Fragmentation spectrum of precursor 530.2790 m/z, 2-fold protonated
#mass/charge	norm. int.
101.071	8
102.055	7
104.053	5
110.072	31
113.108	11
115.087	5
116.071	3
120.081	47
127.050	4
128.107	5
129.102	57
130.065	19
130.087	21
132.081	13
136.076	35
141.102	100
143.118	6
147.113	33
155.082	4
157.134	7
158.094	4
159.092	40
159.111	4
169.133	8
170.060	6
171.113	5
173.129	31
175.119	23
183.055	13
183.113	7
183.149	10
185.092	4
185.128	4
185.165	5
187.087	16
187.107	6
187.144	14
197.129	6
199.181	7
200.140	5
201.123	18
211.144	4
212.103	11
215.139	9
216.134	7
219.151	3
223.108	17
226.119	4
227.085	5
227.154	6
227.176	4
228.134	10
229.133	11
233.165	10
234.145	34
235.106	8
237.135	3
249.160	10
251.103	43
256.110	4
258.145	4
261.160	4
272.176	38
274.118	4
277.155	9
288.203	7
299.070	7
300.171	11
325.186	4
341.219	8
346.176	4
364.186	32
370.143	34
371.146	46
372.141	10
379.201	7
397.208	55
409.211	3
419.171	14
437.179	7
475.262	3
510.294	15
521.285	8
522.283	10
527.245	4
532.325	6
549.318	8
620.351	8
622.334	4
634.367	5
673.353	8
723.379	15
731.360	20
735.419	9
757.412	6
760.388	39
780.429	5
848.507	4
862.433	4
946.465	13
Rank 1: IWSYIYSK
Confidence: 99%
Mods: none; Molecular formula: C53H74N10O13; Theoretical neutral mass: 1058.5437 Da; Backbone bonds with an ion: 7 of 7; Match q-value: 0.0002
Peak assignments: 147.113 [y1+] | 234.145 [y2+] | 397.208 [y3+] | 510.294 [y4+] | 673.353 [y5+] | 760.388 [y6+] | 946.465 [y7+] | 300.171 [b2+] | 129.102 [y1-H2O+] | 130.087 [y1-NH3+] | 216.134 [y2-H2O+] | 379.201 [y3-H2O+] | 272.176 [a2+] | 346.176 [internal SYI-H2O] | 364.186 [internal SYI] | 419.171 [internal WSY-H2O] | 437.179 [internal WSY] | 136.076 [imm Y] | 159.092 [imm W]

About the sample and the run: Species: Drosophila melanogaster. The peptides come from proteins digested with trypsin. Instrument used: Q Exactive. Fragmentation used: HCD.